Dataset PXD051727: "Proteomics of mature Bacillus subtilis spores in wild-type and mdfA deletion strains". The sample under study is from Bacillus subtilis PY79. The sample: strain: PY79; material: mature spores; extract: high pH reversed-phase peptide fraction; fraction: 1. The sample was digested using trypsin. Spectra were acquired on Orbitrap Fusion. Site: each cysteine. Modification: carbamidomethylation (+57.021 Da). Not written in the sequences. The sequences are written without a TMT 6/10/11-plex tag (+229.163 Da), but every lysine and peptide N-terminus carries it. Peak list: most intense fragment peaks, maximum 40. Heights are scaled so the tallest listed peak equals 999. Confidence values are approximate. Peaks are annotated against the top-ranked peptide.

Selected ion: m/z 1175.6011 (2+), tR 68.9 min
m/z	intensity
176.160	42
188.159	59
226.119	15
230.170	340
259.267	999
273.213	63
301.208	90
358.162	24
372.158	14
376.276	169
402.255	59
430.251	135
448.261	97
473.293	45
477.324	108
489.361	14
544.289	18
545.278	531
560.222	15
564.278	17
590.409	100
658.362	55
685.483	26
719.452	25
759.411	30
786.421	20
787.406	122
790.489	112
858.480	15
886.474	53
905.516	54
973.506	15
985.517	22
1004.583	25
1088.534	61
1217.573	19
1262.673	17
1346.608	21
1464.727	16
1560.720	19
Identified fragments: y1 at 376.276; y2 at 477.324; y3 at 590.409; y4 at 719.452; y5 at 790.489; y6 at 905.516; y7 at 1004.583; y9 at 1262.673; y11 at 1464.727; b1 at 301.208; b2 at 430.251; b3 at 545.278; b4 at 658.362; b5 at 787.406; b6 at 886.474; b7 at 973.506; b8 at 1088.534; b9 at 1217.573; b10 at 1346.608; b12 at 1560.720; a1 at 273.213; a2 at 402.255; a5 at 759.411; a6 at 858.480; int EN[Deamidated]L at 358.162; whole tag at 230.170
Best match: AEN[Deamidated]LEVSDEEVDAELTK
Assignment confidence: high, 99%
Elemental formula: C94[13C]8H166N20[15N]2O40 | Mass error: +1.5 ppm | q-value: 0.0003 | Protein: Trigger factor (tig, P80698) | Location: 369-385 | Protein's organism: Bacillus subtilis | Neutral mass: 2349.188 Da | Residues the ladder does not order: none